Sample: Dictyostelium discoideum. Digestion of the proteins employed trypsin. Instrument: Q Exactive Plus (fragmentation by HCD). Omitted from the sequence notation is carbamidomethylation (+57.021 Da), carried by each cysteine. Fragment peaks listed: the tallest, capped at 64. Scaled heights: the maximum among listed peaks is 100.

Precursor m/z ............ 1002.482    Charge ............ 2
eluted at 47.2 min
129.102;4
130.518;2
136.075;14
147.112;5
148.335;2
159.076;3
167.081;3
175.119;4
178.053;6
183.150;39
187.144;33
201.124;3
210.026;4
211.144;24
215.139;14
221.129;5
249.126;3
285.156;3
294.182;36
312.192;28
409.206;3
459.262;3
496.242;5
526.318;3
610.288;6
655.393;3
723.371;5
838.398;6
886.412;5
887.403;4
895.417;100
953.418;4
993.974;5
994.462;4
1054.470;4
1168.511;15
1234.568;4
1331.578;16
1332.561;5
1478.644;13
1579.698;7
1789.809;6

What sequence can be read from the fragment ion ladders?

The uncharged mass of the precursor at m/z 1002.482 (2+) is 2002.949 Da.

The y series goes from the C-terminus, and its starting value is water plus a proton (19.018):
y1 147.112: +128.094 = K
y2 294.182: +147.070 = F
y3 409.206: +115.024 = D
y4 496.242: +87.036 = S
y5 610.288: +114.046 = N
y6 723.371: +113.083 = L/I
y7 838.398: +115.027 = D
y8 953.418: +115.020 = D
y9 1054.470: +101.052 = T
y10 1168.511: +114.041 = N
y11 1331.578: +163.067 = Y
y12 1478.644: +147.066 = F
y13 1579.698: +101.054 = T
Step from the last y ion to MH+: 424.26 = an unassigned stretch

b ladder as read from the N-terminus, with a proton (1.007) as the base:
b2 215.139: +214.132 = possibly L/I + T
b3 312.192: +97.053 = P
b5 526.318: +214.126 = possibly L/I + T

Given the precursor mass, the b ion at 312.192 and the y ion at 1579.698 break bonds that are 113.07 apart: L/I

Putting the steps together: (214.132 Da)PLTFYNTDDLNSDFK. This is not a full sequence. Read L as L or I.

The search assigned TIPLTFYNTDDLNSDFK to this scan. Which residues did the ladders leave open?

214.132 = TI (calculated 214.132)
The whole peptide comes to 2002.952 Da, against 2002.949 measured.

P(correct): 99%
Annotated peaks: y1-H2O at 129.10; imm Y at 136.08; y1 at 147.11; int IP-CO at 183.15; a2 at 187.14; int IP at 211.14; b2 at 215.14; int TF-CO at 221.13; int TF at 249.13; y2 at 294.18; b3 at 312.19; y3 at 409.21; int PLTF at 459.26; y4 at 496.24; b5 at 526.32; y5 at 610.29; b6-H2O at 655.39; y6 at 723.37; y7 at 838.40; y15-H2O^2 at 886.41; y15^2 at 895.42; y8 at 953.42; prec-NH3^2 at 993.97; y9 at 1054.47; y10 at 1168.51; y11 at 1331.58; y12 at 1478.64; y13 at 1579.70; y15 at 1789.81